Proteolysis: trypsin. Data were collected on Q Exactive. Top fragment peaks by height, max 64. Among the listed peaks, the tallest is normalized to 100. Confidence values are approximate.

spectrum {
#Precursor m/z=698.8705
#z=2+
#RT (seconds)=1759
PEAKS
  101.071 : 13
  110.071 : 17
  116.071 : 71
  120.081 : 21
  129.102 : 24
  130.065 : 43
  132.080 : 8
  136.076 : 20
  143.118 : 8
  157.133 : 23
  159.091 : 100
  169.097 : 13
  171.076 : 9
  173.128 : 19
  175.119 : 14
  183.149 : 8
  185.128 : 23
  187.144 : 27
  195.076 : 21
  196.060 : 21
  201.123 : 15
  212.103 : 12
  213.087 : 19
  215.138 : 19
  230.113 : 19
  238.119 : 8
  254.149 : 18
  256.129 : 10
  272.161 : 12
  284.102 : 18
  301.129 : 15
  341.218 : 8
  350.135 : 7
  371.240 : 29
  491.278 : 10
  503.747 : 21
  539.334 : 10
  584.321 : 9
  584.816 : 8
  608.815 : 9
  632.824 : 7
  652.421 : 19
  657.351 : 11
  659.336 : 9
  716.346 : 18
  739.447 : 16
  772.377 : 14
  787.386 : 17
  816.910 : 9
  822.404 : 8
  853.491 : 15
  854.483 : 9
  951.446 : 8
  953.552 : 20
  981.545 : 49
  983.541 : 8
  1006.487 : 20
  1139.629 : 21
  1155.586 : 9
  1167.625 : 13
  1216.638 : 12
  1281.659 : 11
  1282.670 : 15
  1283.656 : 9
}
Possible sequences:
* TVR(+14.02)PALSNQWNP (probable, 85%)
PTMs: methylation on R3
Intensity explained: 48%
Backbone bonds with an ion: 9 of 11
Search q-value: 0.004
Observed mass: 1395.726 Da
What each peak is:
- imm(Q), 101.071
- y(1), 116.071
- imm(W), 159.091
- a(2), 173.128
- b(2), 201.123
- y(2)-H2O, 212.103
- y(2)-NH3, 213.087
- y(2), 230.113
- ALS-H2O internal, 254.149
- ALS internal, 272.161
- b(3), 371.240
- b(9)++, 491.278
- b(5), 539.334
- b(10)++, 584.321
- b(11)-NH3++, 632.824
- b(6), 652.421
- b(7), 739.447
- b(8), 853.491
- a(9), 953.552
- b(9), 981.545
- a(10), 1139.629
- b(10), 1167.625
- b(11), 1281.659
- b(11) isotope, 1282.670